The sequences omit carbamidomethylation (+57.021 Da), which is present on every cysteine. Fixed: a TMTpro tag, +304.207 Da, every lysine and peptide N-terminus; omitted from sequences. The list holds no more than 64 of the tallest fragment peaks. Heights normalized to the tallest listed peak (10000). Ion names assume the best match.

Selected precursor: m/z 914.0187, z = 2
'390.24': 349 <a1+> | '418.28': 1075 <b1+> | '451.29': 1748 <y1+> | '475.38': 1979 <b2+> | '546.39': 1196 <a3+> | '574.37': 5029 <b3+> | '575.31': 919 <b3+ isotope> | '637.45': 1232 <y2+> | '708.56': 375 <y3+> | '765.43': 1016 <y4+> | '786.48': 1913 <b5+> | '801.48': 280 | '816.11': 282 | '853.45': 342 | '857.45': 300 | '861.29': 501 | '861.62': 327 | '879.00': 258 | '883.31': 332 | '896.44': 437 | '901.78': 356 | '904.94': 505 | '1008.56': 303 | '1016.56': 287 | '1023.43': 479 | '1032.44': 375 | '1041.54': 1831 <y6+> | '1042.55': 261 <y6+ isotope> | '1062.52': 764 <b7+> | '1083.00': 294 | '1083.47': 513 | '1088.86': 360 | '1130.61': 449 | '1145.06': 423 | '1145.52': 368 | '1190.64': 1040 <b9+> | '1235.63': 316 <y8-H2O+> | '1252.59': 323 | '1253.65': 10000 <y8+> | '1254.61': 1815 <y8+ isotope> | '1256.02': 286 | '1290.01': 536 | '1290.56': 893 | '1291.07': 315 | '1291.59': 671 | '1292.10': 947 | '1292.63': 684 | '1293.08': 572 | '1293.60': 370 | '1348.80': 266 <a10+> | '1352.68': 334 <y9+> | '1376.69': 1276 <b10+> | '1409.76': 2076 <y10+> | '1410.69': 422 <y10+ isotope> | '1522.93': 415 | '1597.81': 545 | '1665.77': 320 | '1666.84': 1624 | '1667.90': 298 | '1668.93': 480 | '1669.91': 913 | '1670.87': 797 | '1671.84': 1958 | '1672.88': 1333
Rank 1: LGVPDEFGAWK - 0.99
Mods: only the fixed ones; Backbone bonds with an ion: 8 of 10; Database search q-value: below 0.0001; Protein match: 1,4-alpha-glucan branching enzyme GlgB (glgB, A0A291QGH9); Observed mass: 1826.023 Da; Order not shown by the fragments: P4-D5, E6-F7

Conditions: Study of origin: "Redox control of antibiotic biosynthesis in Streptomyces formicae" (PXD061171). The sample is from Streptomyces formicae. Sample details: material: whole-cell biomass; medium: SFM agar; time: 5 days growth. The peptides result from digestion with trypsin. Precursors were fragmented using CID; instrument: Orbitrap Eclipse. Fragments were measured at unit resolution, so match them within 0.5 m/z.